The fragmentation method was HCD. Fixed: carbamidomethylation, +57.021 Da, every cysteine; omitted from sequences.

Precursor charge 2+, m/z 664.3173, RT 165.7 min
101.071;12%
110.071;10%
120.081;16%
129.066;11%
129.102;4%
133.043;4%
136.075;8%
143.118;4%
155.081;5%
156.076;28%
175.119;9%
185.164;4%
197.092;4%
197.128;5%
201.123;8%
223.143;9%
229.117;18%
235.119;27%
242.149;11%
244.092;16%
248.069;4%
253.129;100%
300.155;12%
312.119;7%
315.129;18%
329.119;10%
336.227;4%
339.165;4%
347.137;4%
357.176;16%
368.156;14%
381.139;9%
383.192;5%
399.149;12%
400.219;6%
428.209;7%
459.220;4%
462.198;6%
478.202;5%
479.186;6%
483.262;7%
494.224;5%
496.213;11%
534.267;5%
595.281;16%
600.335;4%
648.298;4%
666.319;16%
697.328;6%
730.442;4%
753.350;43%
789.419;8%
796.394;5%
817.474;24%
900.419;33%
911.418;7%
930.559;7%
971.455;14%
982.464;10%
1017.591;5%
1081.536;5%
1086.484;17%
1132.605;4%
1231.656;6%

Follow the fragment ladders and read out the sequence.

The precursor at m/z 664.3173, charge 2+, has a neutral mass of 1326.620 Da.

Beginning at water plus a proton (19.018), read the y ions from the C-terminus:
y1 156.076: +137.058 = H
y2 253.129: +97.053 = P
y3 368.156: +115.027 = D
y4 496.213: +128.057 = Q
y5 595.281: +99.068 = V
y6 666.319: +71.038 = A
y7 753.350: +87.031 = S
y8 900.419: +147.069 = F
y9 971.455: +71.036 = A
y10 1086.484: +115.029 = D
From the end of the y ladder to the whole peptide (MH+): 241.14 = a gap, perhaps L/I + Q

b ions read from the N-terminal end; the starting point is a proton (1.007):
b? 129.066: +128.059 = a gap, perhaps Q, or A + G
b? 242.149: +113.083 = L/I
b? 357.176: +115.027 = D
b? 428.209: +71.033 = A

So far the sequence reads [128.059 Da]LDAFSAVQDPH, with masses in place of the unread parts. Leu and Ile weigh the same, so both are written L.

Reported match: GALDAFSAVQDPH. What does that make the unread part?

Gap 128.059 -> GA (128.059)
Whole peptide: calculated 1326.620 Da, measured 1326.620.

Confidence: 99%
Fragment ions: 101.071 (a2) | 110.071 (immonium H) | 120.081 (immonium F) | 129.066 (b2) | 156.076 (y1) | 201.123 (int(LD-CO)) | 229.117 (int(LD)) | 235.119 (y2-H2O) | 242.149 (b3) | 244.092 (int(QD)) | 253.129 (y2) | 300.155 (int(ALD)) | 339.165 (b4-H2O) | 357.176 (b4) | 368.156 (y3) | 400.219 (a5) | 428.209 (b5) | 478.202 (y4-H2O) | 479.186 (y4-NH3) | 496.213 (y4) | 595.281 (y5) | 666.319 (y6) | 753.350 (y7) | 900.419 (y8) | 971.455 (y9) | 1086.484 (y10)